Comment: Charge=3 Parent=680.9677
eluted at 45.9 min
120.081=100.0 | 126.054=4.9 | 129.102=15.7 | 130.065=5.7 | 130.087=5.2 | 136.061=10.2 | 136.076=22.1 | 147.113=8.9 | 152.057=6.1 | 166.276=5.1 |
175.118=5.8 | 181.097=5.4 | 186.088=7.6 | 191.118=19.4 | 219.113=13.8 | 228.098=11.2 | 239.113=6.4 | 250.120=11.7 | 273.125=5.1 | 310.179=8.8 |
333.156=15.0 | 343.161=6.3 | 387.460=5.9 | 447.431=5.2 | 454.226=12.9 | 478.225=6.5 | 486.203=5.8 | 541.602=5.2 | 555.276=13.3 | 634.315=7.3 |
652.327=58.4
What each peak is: 147.11 -> y1, 310.18 -> y2, 454.23 -> y4, 555.28 -> y5, 652.33 -> y6, 219.11 -> b2, 333.16 -> b3, 129.10 -> y1-H2O, 130.09 -> y1-NH3, 634.32 -> y6-H2O, 191.12 -> a2, 186.09 -> internal AN, 343.16 -> internal PTGS, 120.08 -> immonium F, 136.08 -> immonium Y
Peptide candidates:
* FANYGDGTSGTNGFPTGSYK (confidence 0.90)
PTMs: none | Molecular formula: C90H125N23O32 | Calculated mass: 2039.8861 Da | Precursor error: -2.4 ppm | Cleavages seen: 7 of 19 | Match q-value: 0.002 | Species: Planoprotostelium fungivorum | Measured neutral mass: 2039.881 Da

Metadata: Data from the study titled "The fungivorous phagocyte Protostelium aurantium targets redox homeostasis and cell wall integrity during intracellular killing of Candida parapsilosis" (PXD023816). Species listed for the study: Lodderomyces parapsilosis and Planoprotostelium fungivorum. Experimental condition: material: amoeba trophozoite cytoplasmic granules; medium: 2 mM phosphate buffer with Candida parapsilosis as food; extract: 2% acetic acid extract of membrane pellet, 10 kDa concentrated. Proteins were subjected to digestion with trypsin. The mass spectrometer used for acquisition was Q Exactive HF.